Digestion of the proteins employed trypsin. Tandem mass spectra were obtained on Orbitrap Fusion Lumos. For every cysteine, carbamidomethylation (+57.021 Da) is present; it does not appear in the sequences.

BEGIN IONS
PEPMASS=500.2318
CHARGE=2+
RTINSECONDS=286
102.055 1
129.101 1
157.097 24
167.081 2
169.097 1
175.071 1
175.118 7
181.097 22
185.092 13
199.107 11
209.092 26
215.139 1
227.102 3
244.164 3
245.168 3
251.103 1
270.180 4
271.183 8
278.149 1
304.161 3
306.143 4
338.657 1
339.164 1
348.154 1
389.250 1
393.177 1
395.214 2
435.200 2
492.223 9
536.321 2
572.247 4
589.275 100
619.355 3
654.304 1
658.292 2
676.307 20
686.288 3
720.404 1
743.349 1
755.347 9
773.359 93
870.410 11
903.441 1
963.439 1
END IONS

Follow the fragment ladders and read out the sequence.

Precursor m/z = 500.2318, charge = 2+, neutral mass = 998.449 Da.

We read the y series from the C-terminus, starting from water plus a proton (19.018):
y1 175.118: +156.100 = R
y2 304.161: +129.043 = E
y3 435.200: +131.039 = M
y4 492.223: +57.023 = G
y5 589.275: +97.052 = P
y6 676.307: +87.032 = S
y7 773.359: +97.052 = P
y8 870.410: +97.051 = P
MH+ - last y ion: 129.05 = E

EPPSPGMER matches; calculated mass 998.449 Da.

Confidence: confident
Ion assignments: y5 589.28, y7 773.36, b2-H2O 209.09, int. PS-CO 157.10, y6 676.31, int. PS 185.09, y8 870.41, a2 199.11, y7-H2O 755.35, y4 492.22, y1 175.12, b3-H2O 306.14, y5-NH3 572.25, y2 304.16, b2 227.10, y3 435.20, int. PS-H2O 167.08, y6-H2O 658.29, a1 102.06, y6 2+ 338.66, b4-H2O 393.18, int. PSPG 339.16